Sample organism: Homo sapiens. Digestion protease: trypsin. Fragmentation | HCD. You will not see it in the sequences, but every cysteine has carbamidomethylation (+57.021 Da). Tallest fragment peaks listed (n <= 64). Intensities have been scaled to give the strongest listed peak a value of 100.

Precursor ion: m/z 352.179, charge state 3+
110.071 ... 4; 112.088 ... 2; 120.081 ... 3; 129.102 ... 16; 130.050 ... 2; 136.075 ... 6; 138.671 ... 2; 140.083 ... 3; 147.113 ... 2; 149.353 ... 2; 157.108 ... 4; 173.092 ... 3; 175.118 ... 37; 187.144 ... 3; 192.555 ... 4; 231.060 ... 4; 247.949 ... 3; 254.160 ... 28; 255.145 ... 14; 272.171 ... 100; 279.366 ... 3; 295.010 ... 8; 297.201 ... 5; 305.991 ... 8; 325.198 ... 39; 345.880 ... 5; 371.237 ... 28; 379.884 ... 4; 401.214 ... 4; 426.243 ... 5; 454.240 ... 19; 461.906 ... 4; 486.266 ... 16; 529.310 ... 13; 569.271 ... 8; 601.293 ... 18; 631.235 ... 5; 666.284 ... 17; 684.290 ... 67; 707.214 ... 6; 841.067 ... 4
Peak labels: 175.118 = y1 +R; 272.171 = y2 +P; 371.237 = y3 +V; 486.266 = y4 +D; 601.293 = y5 +D; 254.160 = b2 +RP; 325.198 = b3 +A; 454.240 = b4 +E; 569.271 = b5 +D; 684.290 = b6 +D; 157.108 = y1-18; 255.145 = y2-17; 666.284 = b6-18; 297.201 = a3; 426.243 = a4; 231.060 = internal-DD; 112.088 = immonium R-17
Rank 1: RPAEDDVPR
Match confidence: very strong
Calculated monoisotopic mass: 1053.5203 Da
Intensity explained: 78%
From protein: Transcription elongation factor A protein-like 4 (TCEAL4, Q96EI5)
Residues: 116-124